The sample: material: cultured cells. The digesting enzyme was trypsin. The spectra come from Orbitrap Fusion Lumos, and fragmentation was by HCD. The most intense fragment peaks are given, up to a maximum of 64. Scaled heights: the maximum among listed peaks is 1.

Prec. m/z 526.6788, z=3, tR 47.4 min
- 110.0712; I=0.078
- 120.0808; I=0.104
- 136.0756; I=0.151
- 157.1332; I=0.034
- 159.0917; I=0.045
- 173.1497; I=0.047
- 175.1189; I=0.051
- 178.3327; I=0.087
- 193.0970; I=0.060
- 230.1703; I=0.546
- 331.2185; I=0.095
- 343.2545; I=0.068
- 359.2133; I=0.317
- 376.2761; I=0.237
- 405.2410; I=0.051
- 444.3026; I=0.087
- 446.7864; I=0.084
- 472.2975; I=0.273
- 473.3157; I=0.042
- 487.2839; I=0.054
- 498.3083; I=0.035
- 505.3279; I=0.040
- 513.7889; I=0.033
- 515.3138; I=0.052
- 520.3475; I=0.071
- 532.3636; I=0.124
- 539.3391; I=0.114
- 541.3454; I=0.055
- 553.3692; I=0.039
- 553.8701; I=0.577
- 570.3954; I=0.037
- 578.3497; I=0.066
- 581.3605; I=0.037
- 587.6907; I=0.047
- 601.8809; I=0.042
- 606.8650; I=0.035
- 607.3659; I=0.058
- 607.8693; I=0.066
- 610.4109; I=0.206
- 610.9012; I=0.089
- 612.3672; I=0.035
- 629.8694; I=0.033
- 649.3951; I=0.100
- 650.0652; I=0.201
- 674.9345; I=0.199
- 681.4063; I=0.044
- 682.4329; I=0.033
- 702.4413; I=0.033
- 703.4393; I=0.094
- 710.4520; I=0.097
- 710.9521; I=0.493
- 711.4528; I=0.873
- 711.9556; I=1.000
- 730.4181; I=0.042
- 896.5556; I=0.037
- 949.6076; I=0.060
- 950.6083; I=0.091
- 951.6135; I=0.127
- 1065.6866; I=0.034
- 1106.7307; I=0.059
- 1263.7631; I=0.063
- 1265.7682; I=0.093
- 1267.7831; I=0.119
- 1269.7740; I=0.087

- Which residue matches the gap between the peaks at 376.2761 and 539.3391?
  The gap equals 163.0630 and corresponds to tyrosine (Y), which has a residue mass of 163.0633.

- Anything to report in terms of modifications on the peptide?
  Yes, it has a TMT 6/10/11-plex tag on the N-terminus, a TMT 6/10/11-plex tag on K5 and a TMT 6/10/11-plex tag on K7.

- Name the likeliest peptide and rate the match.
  {"(+229.16)-EIPLK(+229.16)YK(+229.16)": "almost certain"}

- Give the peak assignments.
  553.8701: y5^2+
230.1703: cleaved tag
359.2133: b1
472.2975: b2
376.2761: y1
610.4109: y6^2+
136.0756: immonium Y
539.3391: y2
331.2185: a1
444.3026: a2
520.3475: b5^2+
1106.7307: y5
601.8809: b6^2+
682.4329: b4